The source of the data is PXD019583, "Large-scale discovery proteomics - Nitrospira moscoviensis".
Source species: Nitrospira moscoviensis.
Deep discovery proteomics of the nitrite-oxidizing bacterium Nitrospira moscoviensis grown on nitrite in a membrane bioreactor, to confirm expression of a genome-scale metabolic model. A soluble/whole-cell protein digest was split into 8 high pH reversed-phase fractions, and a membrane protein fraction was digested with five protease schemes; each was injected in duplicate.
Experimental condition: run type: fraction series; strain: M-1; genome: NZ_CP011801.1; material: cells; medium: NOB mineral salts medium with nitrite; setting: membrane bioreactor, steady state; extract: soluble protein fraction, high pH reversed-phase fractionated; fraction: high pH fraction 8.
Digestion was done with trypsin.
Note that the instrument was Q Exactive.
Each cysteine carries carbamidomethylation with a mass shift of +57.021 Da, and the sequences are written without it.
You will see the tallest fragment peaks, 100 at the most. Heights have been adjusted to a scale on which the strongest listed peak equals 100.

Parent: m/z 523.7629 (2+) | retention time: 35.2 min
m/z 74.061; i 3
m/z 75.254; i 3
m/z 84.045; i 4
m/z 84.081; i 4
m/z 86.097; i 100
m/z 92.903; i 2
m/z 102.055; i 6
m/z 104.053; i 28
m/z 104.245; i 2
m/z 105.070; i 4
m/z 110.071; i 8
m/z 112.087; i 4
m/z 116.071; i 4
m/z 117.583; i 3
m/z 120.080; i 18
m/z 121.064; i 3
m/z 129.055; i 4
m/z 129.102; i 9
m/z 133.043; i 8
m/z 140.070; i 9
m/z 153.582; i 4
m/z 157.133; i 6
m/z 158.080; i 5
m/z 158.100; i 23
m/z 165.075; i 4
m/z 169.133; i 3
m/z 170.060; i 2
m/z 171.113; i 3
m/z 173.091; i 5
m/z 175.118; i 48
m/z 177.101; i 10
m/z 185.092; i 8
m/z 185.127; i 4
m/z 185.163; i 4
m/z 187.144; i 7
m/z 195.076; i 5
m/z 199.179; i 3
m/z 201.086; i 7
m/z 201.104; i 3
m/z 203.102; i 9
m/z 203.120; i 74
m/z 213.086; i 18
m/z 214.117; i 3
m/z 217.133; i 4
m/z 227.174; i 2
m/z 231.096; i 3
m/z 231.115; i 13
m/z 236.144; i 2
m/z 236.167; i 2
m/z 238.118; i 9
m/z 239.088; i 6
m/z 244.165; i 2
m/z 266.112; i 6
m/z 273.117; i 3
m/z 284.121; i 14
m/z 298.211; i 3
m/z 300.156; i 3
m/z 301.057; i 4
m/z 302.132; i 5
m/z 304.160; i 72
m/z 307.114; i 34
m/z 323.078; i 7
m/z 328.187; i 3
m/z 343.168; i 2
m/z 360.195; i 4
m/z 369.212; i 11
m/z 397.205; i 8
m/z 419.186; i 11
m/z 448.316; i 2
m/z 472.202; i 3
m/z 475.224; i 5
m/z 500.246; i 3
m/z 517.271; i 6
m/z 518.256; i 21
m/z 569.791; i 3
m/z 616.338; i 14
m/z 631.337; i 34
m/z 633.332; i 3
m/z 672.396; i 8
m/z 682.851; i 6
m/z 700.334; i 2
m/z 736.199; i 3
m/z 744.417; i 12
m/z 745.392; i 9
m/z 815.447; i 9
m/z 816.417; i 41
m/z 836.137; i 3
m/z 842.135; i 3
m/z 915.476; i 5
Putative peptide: MVAEVNIDR [probable]
Formula: C43H75N13O15S
Calculated monoisotopic mass: 1045.5226 Da
Precursor mass error: -10.9 ppm
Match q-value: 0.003
From protein: Pyruvate:ferredoxin oxidoreductase epsilon subunit (porE, A0A0K2G8E5)
Organism: Nitrospira moscoviensis
Order not fixed by the main ion series: M1-V2, A3-E4, N6-D8
Labelled peaks: y(1) at 175.118, y(4) at 517.271, y(5) at 616.338, y(7) at 816.417, b(2) at 231.115, y(2)-NH3 at 273.117, y(4)-NH3 at 500.246, y(5)-NH3++ at 300.156, a(2) at 203.120, imm E-H2O at 84.045, imm L/I at 86.097, imm E at 102.055, imm M at 104.053, imm R-NH3 at 112.087
Looks chimeric with: ETALLVDER (2+, m/z 523.28): b(2) at 231.096, b(3) at 302.132, y(2) at 304.160, y(3) at 419.186, y(4) at 518.256, y(5) at 631.337, y(6) at 744.417